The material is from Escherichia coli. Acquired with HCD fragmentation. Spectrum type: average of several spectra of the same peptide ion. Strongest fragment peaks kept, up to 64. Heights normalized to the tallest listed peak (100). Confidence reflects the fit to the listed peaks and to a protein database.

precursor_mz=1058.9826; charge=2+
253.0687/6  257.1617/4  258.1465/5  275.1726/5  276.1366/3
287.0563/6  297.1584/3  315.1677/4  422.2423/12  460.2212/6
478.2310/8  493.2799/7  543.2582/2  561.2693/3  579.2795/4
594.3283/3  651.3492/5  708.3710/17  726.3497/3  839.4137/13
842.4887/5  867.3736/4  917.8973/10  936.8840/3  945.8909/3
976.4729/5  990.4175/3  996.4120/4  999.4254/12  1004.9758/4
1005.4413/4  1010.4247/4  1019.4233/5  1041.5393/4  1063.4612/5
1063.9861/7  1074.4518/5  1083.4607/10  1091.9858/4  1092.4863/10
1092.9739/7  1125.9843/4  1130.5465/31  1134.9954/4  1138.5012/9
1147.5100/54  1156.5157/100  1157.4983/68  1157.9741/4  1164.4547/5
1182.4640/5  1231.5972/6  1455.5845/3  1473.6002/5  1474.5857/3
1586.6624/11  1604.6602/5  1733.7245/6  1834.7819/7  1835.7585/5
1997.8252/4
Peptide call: EGKYTFC(+57.02)TPGHMGGTAFQK
Estimated probability: 99%
Mods: carbamidomethylation on C7 | Elemental formula: C93H137N25O28S2 | Calculated monoisotopic mass: 2115.9506 Da | Explained intensity: 25% | Bond coverage: 14 of 18 | Source protein: Inducible lysine decarboxylase (cadA, P0A9H3) | Residues: 142-160 | Protein's organism: Escherichia coli
Assignments: {"y2": 275.17, "y3": 422.24, "y4": 493.28, "y5": 594.33, "y6": 651.35, "y7": 708.37, "y8": 839.41, "y9": 976.47, "y11": 1130.55, "y12": 1231.60, "b3": 315.17, "b4": 478.23, "b5": 579.28, "b6": 726.35, "y2-H2O": 257.16, "y2-NH3": 258.15, "b3-H2O": 297.16, "b4-H2O": 460.22, "b5-H2O": 561.27}